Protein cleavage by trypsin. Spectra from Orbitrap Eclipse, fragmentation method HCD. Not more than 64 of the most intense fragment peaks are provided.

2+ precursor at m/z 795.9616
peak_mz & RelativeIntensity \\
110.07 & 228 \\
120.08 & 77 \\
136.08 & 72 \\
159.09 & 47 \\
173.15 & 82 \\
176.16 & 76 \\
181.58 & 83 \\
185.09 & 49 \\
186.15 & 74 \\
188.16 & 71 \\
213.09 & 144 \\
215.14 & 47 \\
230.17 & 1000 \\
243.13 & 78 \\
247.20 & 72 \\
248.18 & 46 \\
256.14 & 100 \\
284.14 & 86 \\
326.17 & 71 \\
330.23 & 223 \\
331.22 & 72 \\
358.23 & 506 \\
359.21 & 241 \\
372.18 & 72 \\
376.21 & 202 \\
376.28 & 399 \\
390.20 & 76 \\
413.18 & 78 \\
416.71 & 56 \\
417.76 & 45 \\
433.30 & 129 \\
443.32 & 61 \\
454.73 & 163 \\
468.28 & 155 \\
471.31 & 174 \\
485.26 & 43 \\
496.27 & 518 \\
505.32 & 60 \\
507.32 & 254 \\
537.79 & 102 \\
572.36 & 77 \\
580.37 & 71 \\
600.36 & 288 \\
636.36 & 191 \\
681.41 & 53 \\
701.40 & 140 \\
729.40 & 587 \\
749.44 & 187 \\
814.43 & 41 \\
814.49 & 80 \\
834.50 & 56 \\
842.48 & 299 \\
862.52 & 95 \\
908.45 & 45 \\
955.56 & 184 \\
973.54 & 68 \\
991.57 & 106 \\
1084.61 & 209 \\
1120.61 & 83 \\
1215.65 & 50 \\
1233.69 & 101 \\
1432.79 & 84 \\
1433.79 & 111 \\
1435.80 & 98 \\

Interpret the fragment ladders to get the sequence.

Precursor m/z 795.9616 at 2+ works out to 1589.909 Da neutral mass.

y ladder from the C-terminus, baseline water + proton = 19.018:
y1 376.28: +357.26 = K(+229.16)
y2 507.32: +131.04 = M
y3 636.36: +129.04 = E
y4 749.44: +113.08 = L/I
y5 862.52: +113.08 = L/I
y6 991.57: +129.05 = E
y7 1120.61: +129.04 = E
y8 1233.69: +113.08 = L/I
From: last y ion; to: whole peptide (MH+); difference: 357.23 = Q with the terminal +229.16

b series, read from the N-terminus, beginning at a proton (1.007):
b1 358.23: +357.22 = Q with the terminal +229.16
b2 471.31: +113.08 = L/I
b3 600.36: +129.05 = E
b4 729.40: +129.04 = E
b5 842.48: +113.08 = L/I
b6 955.56: +113.08 = L/I
b7 1084.61: +129.05 = E
b8 1215.65: +131.04 = M
Delta mass, final b ion to full peptide (MH+ minus water): 357.26 = K(+229.16)

The peptide matched here is (+229.16)-QLEEILEMK(+229.16); its mass is calculated as 1589.910 Da. The ladders do not distinguish L from I.

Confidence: 0.99
Explained peaks: 376.28 [y1+]; 507.32 [y2+]; 636.36 [y3+]; 749.44 [y4+]; 862.52 [y5+]; 991.57 [y6+]; 1120.61 [y7+]; 1233.69 [y8+]; 358.23 [b1+]; 471.31 [b2+]; 600.36 [b3+]; 729.40 [b4+]; 842.48 [b5+]; 955.56 [b6+]; 1084.61 [b7+]; 1215.65 [b8+]; 330.23 [a1+]; 443.32 [a2+]; 572.36 [a3+]; 701.40 [a4+]; 814.49 [a5+]; 215.14 [int(LE-CO)]; 243.13 [int(LE)]; 372.18 [int(LEE)]; 485.26 [int(LEEI)]; 230.17 [whole tag]